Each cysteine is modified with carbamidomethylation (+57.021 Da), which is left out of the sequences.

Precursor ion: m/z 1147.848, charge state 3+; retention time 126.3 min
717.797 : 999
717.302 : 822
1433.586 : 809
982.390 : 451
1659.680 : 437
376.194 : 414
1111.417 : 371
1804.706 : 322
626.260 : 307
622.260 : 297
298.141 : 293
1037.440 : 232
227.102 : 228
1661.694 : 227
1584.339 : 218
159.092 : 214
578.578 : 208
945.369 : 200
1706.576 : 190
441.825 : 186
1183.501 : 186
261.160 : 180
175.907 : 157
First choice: EVIFLGPAPACPEAWGSPEPGPAESSADMDGSGR (60%)
Neutral mass: 3440.522 Da
Assigned peaks:
m/z 159.092: imm(W)
m/z 227.102: internal PE
m/z 261.160: internal IF
m/z 298.141: internal PEA
m/z 376.194: y4
m/z 622.260: y6
m/z 626.260: internal PACPEA
m/z 717.302: y15++
m/z 717.797: y15++ 13C
m/z 982.390: y10
m/z 1111.417: y11
m/z 1433.586: y15
m/z 1659.680: y17

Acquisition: Origin (species): Homo sapiens. The sample: material: retinal pigment epithelium, organelle-enriched fraction; clinical group: no AMD (Minnesota Grading System stage 1). Digestion of the proteins employed trypsin. The mass spectrometer used for acquisition was Orbitrap Fusion Lumos.